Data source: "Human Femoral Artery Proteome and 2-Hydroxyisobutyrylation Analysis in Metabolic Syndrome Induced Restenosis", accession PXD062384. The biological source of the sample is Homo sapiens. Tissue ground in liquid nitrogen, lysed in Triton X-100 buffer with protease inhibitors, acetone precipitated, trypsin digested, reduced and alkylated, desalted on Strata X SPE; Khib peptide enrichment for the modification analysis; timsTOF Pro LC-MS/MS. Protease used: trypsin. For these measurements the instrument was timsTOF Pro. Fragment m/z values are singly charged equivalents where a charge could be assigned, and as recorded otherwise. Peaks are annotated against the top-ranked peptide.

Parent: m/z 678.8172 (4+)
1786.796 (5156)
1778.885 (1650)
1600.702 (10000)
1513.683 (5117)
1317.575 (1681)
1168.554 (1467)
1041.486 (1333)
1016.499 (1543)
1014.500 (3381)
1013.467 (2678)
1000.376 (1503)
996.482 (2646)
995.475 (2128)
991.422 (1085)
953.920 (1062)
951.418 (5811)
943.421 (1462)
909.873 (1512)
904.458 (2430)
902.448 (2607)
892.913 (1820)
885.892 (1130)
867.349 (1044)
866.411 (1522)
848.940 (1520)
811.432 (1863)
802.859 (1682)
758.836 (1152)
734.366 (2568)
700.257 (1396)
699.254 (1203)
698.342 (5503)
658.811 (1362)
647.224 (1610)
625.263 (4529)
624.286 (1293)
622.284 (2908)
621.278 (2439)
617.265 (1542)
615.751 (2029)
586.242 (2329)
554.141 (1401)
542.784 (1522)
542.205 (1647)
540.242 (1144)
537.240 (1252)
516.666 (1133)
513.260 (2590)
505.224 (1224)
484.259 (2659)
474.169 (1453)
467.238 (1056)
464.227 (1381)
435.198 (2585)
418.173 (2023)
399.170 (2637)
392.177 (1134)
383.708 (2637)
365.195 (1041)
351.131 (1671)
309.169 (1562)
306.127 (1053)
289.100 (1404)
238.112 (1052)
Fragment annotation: b4 (399.170), y3-17 (418.173), y3 (435.198), y12^3 (505.224), y4 (621.278), b6 (698.342), y5 (734.366), b7 (811.432), y7 (902.448), y16^2 (951.418), b9-18 (995.475), b9-18 isotope (996.482), b9 (1013.467), y9 (1168.554), y12 (1513.683), y13 (1600.702), y15 (1786.796)
Ranked matches:
* GFGHIWLDSVSC[Carbamidomethyl]QGHEPAIWQC[Carbamidomethyl]K (0.99)
Mods: carbamidomethylation on C12 and carbamidomethylation on C22 | Formula: C121H174N34O34S2 | Calculated mass: 2711.2373 Da | Backbone bonds with an ion: 12 of 22 | From protein: Scavenger receptor cysteine-rich type 1 protein M130 (CD163, Q86VB7) | Protein positions: 324-346